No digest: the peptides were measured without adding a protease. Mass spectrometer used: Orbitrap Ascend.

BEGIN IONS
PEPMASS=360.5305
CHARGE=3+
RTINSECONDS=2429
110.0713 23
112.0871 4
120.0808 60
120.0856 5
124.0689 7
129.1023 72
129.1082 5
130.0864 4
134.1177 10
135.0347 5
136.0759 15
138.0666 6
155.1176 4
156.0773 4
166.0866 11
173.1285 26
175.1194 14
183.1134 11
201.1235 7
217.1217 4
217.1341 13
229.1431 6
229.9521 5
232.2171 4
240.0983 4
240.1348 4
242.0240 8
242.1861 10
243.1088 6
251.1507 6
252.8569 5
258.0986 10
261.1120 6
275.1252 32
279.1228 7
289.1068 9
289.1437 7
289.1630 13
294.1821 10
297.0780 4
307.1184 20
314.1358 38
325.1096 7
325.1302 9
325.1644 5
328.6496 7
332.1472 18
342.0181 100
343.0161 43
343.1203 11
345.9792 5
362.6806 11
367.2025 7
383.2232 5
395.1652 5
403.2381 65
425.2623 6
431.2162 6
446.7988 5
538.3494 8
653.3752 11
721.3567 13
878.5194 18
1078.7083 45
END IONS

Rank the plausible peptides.
HHGVNQLKF - 0.99

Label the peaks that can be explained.
F immonium (120.08) | b3-H2O (314.14) | b2 (275.13) | H immonium (110.07) | b3 (332.15) | y1 (166.09) | y2 (294.18) | b6-NH3^2 (328.65) | b2^2 (138.07) | b4 (431.22)

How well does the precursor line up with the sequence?
Since the calculated m/z is 360.5297, the error works out to +2.3 ppm.

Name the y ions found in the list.
y1 and y2.